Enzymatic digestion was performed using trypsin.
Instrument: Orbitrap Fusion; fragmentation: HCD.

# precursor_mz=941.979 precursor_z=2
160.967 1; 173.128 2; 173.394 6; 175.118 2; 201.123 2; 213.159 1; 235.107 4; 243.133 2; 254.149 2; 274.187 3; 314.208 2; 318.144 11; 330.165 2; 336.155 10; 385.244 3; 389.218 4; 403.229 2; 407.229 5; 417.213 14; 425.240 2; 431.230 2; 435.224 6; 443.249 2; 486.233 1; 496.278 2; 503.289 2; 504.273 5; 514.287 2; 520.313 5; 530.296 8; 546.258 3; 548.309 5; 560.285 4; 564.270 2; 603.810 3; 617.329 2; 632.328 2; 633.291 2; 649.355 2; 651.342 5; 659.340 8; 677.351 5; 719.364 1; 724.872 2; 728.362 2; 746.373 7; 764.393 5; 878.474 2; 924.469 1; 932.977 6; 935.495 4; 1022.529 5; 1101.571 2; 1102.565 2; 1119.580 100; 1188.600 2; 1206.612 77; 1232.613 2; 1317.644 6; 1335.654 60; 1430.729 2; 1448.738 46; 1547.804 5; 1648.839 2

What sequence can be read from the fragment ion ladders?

Since the precursor at m/z 941.979 has charge 2+, its neutral mass is 1881.943 Da.

y series read C-terminus first; origin at water plus a proton (19.018):
y1 175.118: +156.100 = R
y2 274.187: +99.069 = V
y3 403.229: +129.042 = E
y4 504.273: +101.044 = T
y5 651.342: +147.069 = F
y7 878.474: +227.132 = a gap that may be A + R, or L/I + N, or Q + V (this step gives no order)
y8 935.495: +57.021 = G
y9 1022.529: +87.034 = S
y10 1119.580: +97.051 = P
y11 1206.612: +87.032 = S
y12 1335.654: +129.042 = E
y13 1448.738: +113.084 = L/I
y14 1547.804: +99.066 = V
y15 1648.839: +101.035 = T
Subtract the last y ion from the whole peptide (MH+): 234.11 = a gap that may be A + Y, or F + S, or H + P (this step gives no order)

b ions, from the N-terminus, starting at a proton (1.007):
b2 235.107: +234.100 = a gap that may be A + Y, or F + S, or H + P (this step gives no order)
b3 336.155: +101.048 = T
b4 435.224: +99.069 = V
b5 548.309: +113.085 = L/I
b6 677.351: +129.042 = E
b? 1232.613: +555.262 = a gap that this step does not resolve

From these steps alone: [gap 234.100]TVLESPSG[gap 227.132]FTEVR. L stands for leucine or isoleucine, which have the same mass.

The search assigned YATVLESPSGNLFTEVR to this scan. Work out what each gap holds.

234.100: YA, 234.100 by calculation
227.132: NL, 227.127 by calculation
Total: 1881.947 Da calculated, 1881.943 Da from the precursor.

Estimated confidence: 0.99
Assigned peaks: 173.128 = int(TV-CO) | 175.118 = y1 | 201.123 = int(TV) | 213.159 = int(VL) | 235.107 = b2 | 243.133 = int(LE) | 274.187 = y2 | 314.208 = int(TVL) | 318.144 = b3-H2O | 330.165 = int(LES) | 336.155 = b3 | 385.244 = int(ATVL) | 403.229 = y3 | 407.229 = a4 | 417.213 = b4-H2O | 435.224 = b4 | 443.249 = int(TVLE) | 504.273 = y4 | 520.313 = a5 | 530.296 = b5-H2O | 548.309 = b5 | 603.810 = y11²⁺ | 649.355 = a6 | 651.342 = y5 | 659.340 = b6-H2O | 677.351 = b6 | 724.872 = y13²⁺ | 746.373 = b7-H2O | 878.474 = y7 | 932.977 = precursor-H2O²⁺ | 935.495 = y8 | 1022.529 = y9 | 1101.571 = y10-H2O | 1102.565 = y10-NH3 | 1119.580 = y10 | 1188.600 = y11-H2O | 1206.612 = y11 | 1232.613 = b12 | 1317.644 = y12-H2O | 1335.654 = y12 | 1430.729 = y13-H2O | 1448.738 = y13 | 1547.804 = y14 | 1648.839 = y15